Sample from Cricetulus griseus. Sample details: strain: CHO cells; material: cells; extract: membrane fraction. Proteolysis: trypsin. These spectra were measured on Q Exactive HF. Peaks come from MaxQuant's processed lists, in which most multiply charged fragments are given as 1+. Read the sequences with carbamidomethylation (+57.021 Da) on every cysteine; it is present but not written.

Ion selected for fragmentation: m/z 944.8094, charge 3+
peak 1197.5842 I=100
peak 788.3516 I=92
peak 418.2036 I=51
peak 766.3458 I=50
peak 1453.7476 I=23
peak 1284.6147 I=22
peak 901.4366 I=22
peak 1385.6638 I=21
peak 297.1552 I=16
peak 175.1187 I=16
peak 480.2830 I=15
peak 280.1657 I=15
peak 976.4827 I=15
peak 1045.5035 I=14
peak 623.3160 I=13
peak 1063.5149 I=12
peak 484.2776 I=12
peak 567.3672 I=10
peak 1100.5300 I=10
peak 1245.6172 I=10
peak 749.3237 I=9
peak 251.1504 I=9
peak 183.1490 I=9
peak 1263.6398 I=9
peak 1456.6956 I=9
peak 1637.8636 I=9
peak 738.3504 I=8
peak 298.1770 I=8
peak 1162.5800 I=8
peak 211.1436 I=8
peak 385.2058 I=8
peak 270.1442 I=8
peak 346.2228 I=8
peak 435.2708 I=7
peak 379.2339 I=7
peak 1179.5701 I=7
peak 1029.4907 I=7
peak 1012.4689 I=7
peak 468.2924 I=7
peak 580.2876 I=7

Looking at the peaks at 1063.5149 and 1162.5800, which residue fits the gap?
The residue mass of valine (V) is 99.0684, which matches the gap of 99.0651.

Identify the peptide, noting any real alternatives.
GEHTQNVPLSVTLATSPAQLPSADGADR (near certain, 99%)

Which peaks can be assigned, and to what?
1197.5842: y12
788.3516: y8
418.2036: y4
766.3458: b7
1284.6147: y13
901.4366: y9
1385.6638: y14
297.1552: PAQ internal
175.1187: y1
280.1657: PLS-18 internal
976.4827: b9
1045.5035: b10-18
623.3160: b12-18(2+)
1063.5149: b10
1100.5300: y11
1245.6172: b12-18
749.3237: b7-17
183.1490: PL-28 internal
1263.6398: b12
1456.6956: y15
738.3504: a7
298.1770: PLS internal
1162.5800: b11
211.1436: PL internal
1179.5701: y12-18
1029.4907: y10
1012.4689: y10-17